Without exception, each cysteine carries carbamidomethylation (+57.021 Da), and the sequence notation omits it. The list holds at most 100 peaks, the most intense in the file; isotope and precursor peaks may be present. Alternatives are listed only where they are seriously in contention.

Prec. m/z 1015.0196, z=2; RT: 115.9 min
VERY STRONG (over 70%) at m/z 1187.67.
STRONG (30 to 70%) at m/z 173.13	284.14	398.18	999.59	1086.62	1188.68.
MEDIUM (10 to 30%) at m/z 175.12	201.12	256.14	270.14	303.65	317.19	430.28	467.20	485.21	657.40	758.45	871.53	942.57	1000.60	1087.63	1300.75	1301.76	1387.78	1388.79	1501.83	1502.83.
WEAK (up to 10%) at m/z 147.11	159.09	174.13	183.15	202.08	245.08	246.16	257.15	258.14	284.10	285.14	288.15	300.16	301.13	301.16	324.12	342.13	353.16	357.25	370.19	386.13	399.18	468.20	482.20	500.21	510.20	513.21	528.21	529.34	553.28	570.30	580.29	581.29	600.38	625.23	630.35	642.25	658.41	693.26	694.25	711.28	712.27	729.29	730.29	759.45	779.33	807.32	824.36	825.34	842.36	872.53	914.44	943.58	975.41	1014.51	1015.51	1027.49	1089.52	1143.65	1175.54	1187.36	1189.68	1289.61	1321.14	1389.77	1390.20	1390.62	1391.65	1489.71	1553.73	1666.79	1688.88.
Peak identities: 175.12 y1 +R | 246.16 y2 +A | 317.19 y3 +A | 430.28 y4 +L | 529.34 y5 +V | 600.38 y6 +A | 657.40 y7 +G | 758.45 y8 +T | 871.53 y9 +L | 942.57 y10 +A | 999.59 y11 +G | 1086.62 y12 +S | 1187.67 y13 +T | 1300.75 y14 +I | 1387.78 y15 +S | 1501.83 y16 +N | 245.08 b2 +ED | 342.13 b3 +P | 528.21 b4 +W | 642.25 b5 +N | 729.29 b6 +S | 842.36 b7 +I | 324.12 b3-H2O | 510.20 b4-H2O | 625.23 b5-NH3 | 711.28 b6-H2O | 824.36 b7-H2O | 825.34 b7-NH3 | 500.21 a4 | 173.13 int. SI-CO | 201.12 int. SI | 202.08 int. NS | 256.14 int. PW-CO | 284.14 int. PW | 301.13 int. WN | 398.18 int. PWN | 485.21 int. PWNS | 513.21 int. DPWN | 159.09 immonium W | 174.13 int. SI-CO M+1 | 257.15 int. PW-CO M+1 | 285.14 int. PW M+1 | 658.41 y7 M+1 | 730.29 b6 M+1 | 759.45 y8 M+1 | 872.53 y9 M+1 | 943.58 y10 M+1 | 1000.60 y11 M+1 | 1087.63 y12 M+1 | 1188.68 y13 M+1 | 1189.68 y13 M+2 | 1301.76 y14 M+1 | 1388.79 y15 M+1 | 1502.83 y16 M+1
Sequences that fit: {"EDPWNSITSGALTGAVLAAR": 0.99}
Modified residues: none | Theoretical neutral mass: 2028.0276 Da | Mass error: -1.5 ppm | Intensity explained: 79% | Cleavages seen: 18 of 19 | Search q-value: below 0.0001 | Source protein: Mitochondrial import inner membrane translocase subunit Tim17-B (TIMM17B, O60830) | Residues: 87-106 | Protein's organism: Homo sapiens | Observed mass: 2028.025 Da | Residues whose order the peaks leave open: E1-D2

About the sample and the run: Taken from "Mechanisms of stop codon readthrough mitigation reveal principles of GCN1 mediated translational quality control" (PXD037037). Species listed for the study: Caenorhabditis elegans and Homo sapiens. The proteins underwent trypsin digestion. Precursors were fragmented using HCD; instrument: Q Exactive HF.